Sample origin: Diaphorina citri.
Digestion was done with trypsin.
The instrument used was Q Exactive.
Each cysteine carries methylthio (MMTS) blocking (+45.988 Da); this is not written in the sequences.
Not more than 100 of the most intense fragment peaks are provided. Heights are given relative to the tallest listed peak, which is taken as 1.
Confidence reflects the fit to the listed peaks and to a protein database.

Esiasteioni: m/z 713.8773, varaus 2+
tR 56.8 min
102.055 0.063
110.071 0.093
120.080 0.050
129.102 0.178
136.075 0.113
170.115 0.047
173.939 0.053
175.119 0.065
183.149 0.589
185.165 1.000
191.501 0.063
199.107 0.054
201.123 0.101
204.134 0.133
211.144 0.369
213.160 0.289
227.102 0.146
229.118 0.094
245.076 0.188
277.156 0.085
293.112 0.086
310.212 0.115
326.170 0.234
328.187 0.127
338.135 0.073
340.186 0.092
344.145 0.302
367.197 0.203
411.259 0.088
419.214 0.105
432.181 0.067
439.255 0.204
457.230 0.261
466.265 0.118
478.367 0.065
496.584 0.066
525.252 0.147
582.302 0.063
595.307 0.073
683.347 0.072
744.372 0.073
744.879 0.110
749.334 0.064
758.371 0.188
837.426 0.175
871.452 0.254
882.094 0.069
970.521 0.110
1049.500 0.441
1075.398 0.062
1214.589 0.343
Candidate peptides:
1. LVDEVIYEVYGK (firm, 99%)
PTMs: none
Mass error: +0.6 ppm
Intensity explained: 46%
Backbone bonds with an ion: 9 of 11
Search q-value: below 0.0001
From protein: Translationally-controlled tumor protein homolog (LOC103509255, A0A1S3D2I9)
Location: 22-33
Species: Diaphorina citri
Precursor neutral mass: 1425.740 Da
Assigned peaks: y2 = 204.134, y3 = 367.197, y4 = 466.265, y5 = 595.307, y6 = 758.371, y7 = 871.452, y8 = 970.521, y10 = 1214.589, b2 = 213.160, b3 = 328.187, b4 = 457.230, y1-H2O = 129.102, a2 = 185.165, internal-VDE = 344.145, immonium E = 102.055, immonium Y = 136.075